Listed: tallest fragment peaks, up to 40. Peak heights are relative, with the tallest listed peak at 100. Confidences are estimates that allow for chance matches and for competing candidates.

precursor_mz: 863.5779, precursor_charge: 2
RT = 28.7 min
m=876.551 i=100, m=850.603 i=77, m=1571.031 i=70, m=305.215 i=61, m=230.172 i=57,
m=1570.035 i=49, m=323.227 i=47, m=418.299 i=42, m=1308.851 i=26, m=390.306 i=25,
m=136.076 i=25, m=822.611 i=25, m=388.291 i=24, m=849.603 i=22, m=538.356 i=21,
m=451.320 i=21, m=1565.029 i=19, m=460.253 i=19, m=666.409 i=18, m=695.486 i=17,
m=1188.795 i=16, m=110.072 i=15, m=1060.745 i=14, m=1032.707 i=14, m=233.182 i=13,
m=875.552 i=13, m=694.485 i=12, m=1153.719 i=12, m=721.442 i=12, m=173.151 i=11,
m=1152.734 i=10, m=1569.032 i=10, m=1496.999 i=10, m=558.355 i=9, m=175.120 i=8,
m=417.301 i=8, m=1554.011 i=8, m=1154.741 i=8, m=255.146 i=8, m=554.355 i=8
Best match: (tmtpro)-IK(tmtpro)PLQSK(tmtpro)
Match confidence: uncertain
Not ruled out: (tmtpro)-LK(tmtpro)PLQSK(tmtpro) - uncertain
Mass alone cannot separate the I and L versions.
Peak assignments, assuming the first:
- 451.320: y_1
- 538.356: y_2
- 666.409: y_3
- 876.551: y_5
- 1308.851: y_6
- 418.299: b_1
- 850.603: b_2
- 1060.745: b_4
- 1188.795: b_5
- 390.306: a_1
- 822.611: a_2
- 305.215: cleaved tag

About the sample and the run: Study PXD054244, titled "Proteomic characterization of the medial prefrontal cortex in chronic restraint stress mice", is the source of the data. The sample was taken from Mus musculus. Chronic restraint stress was used to model depression in mice, and proteins of the medial prefrontal cortex were compared between stressed and control mice by TMT-labelled quantitative proteomics. Differential proteins were analysed for functional enrichment, pointing to synaptic function, autophagy and Wnt2b/beta-catenin signalling. Sample details: material: medial prefrontal cortex. The proteins underwent trypsin digestion. What were the spectra measured on? Orbitrap Fusion Lumos.